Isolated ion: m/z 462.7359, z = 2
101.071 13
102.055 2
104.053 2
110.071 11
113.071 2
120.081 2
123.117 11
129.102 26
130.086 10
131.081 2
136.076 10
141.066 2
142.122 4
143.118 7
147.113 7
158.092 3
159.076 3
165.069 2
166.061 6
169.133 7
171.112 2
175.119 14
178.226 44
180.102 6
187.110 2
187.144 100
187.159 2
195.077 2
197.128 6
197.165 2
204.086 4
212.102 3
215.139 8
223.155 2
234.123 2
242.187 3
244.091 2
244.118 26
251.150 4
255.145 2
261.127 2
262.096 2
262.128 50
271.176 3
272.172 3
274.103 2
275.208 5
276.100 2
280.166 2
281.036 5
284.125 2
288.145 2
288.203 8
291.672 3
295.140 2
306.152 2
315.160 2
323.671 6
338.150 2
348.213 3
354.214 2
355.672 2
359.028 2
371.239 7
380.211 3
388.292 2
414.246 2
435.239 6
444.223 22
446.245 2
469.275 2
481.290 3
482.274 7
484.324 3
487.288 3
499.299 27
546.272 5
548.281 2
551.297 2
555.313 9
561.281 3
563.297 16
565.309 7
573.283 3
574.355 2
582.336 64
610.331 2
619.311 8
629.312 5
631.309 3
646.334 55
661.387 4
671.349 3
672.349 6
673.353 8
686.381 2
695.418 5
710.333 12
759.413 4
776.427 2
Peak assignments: 101.071 = imm. Q, 104.053 = imm. M, 158.092 = y1-NH3, 175.119 = y1, 187.144 = a2, 197.128 = b2-H2O, 215.139 = b2, 271.176 = y2-NH3, 288.203 = y2, 323.671 = y5-CH4SO 2+, 355.672 = y5 2+, 371.239 = y3-CH4SO, 435.239 = y3, 499.299 = y4-CH4SO, 546.272 = y4-NH3, 563.297 = y4, 646.334 = y5-CH4SO, 710.333 = y5, 759.413 = y6-CH4SO
Best match: TLM[Oxidation]QM[Oxidation]LR, confident, 99%
Monoisotopic mass: 923.4569 Da
Bond coverage: 5 of 6
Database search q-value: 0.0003
Observed mass: 923.457 Da
Residues the ladder does not order: T1-L2

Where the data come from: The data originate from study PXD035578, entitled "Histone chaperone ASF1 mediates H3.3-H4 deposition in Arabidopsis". Organism of origin: Arabidopsis thaliana. Cleavage enzyme: trypsin. These are HCD spectra.